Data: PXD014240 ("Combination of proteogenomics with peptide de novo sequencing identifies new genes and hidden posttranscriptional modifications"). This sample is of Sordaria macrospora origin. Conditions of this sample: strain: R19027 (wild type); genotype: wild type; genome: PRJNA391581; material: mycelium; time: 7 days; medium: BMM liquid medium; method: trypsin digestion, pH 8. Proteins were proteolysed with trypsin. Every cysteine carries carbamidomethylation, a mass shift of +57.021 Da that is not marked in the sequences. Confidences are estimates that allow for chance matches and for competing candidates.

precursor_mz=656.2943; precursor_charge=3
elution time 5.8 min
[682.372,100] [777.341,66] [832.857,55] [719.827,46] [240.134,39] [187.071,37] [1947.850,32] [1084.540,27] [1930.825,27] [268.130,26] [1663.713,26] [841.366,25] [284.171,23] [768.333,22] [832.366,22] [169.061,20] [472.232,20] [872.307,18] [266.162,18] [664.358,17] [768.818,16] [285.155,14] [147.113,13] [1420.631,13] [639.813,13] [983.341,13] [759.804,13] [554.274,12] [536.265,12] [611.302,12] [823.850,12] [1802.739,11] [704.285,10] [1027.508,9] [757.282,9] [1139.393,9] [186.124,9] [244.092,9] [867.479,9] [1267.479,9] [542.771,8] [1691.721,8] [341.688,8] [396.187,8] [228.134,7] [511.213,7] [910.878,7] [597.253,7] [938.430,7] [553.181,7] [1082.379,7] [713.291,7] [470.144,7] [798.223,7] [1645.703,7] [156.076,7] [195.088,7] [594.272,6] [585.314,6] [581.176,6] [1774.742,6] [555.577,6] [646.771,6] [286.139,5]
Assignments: y1 at 147.113; b2-H2O at 169.061; int(GK) at 186.124; b2 at 187.071; int(GH) at 195.088; int(VQ) at 228.134; int(QD) at 244.092; y2-H2O at 266.162; b3-H2O at 268.130; y2 at 284.171; int(GVQ) at 285.155; b3 at 286.139; y6++ at 341.688; b4-H2O at 396.187; int(DCGH) at 470.144; y4 at 472.232; b5-H2O at 511.213; int(PLGMH) at 536.265; y10++ at 542.771; y5 at 585.314; y16+++ at 594.272; y11++ at 611.302; y12++ at 639.813; y6 at 682.372; y13++ at 719.827; y14-NH3++ at 768.818; y14++ at 777.341; y15-H2O++ at 832.366; y15-NH3++ at 832.857; y15++ at 841.366; y8 at 867.479; b17++ at 910.878; y9 at 1027.508; b10-H2O at 1082.379; y10 at 1084.540; b11-H2O at 1139.393; b12-H2O at 1267.479; y15-H2O at 1663.713; b17-H2O at 1802.739
Hits:
#1 EGVQDCGHGCGKPLGMHK - 0.99
PTMs: only the fixed ones
Molecular formula: C79H127N27O26S3
Theoretical neutral mass: 1965.8608 Da
Error: +0.2 ppm
Matched intensity: 70%
Source protein: Uncharacterized protein (SMACR_02856, A0A8S8ZPR3)
Protein positions: 568-585
Measured neutral mass: 1965.861 Da